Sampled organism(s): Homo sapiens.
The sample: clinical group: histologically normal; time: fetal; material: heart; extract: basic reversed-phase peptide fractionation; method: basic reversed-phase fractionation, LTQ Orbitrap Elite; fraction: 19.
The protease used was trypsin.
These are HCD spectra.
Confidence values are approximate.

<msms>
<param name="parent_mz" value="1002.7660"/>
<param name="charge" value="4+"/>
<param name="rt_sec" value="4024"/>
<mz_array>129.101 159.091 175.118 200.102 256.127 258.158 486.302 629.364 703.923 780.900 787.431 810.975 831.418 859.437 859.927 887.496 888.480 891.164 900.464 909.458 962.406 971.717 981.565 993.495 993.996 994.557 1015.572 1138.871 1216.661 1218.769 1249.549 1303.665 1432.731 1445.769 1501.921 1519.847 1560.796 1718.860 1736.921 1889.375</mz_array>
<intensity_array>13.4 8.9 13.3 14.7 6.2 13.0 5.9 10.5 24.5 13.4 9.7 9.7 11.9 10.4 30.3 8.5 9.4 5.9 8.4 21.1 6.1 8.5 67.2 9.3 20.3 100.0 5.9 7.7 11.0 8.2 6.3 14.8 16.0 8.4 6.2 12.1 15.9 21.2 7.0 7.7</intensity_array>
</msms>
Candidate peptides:
1) AGALNSNDAFVLKTPSAAYLWVGTGASEAEKTGAQ[Deamidated]ELLR (0.90)
PTMs: deamidation on Q35
Precursor mass error: +1.8 ppm
Bonds covered: 11 of 38
From protein: Gelsolin (GSN, P06396)
Protein positions: 585-623
Protein's organism: Homo sapiens
Order taken from the database: A1-A3, L4-T14, P15-W21, G25-A26, S27-E28, A29-K31, G33-L38
Ions assigned: imm(W) = 159.09, y1+ = 175.12, b3+ = 200.10, internal PSA = 256.13, y15++ = 780.90, y7+ = 787.43, y16++ = 831.42, y17++ = 859.93, y8+ = 888.48, y18-H2O++ = 900.46, y18++ = 909.46, y19-H2O++ = 993.50, y19-NH3++ = 994.00, y11+ = 1216.66, y25++ = 1303.67, y13+ = 1432.73, y15+ = 1560.80, y17+ = 1718.86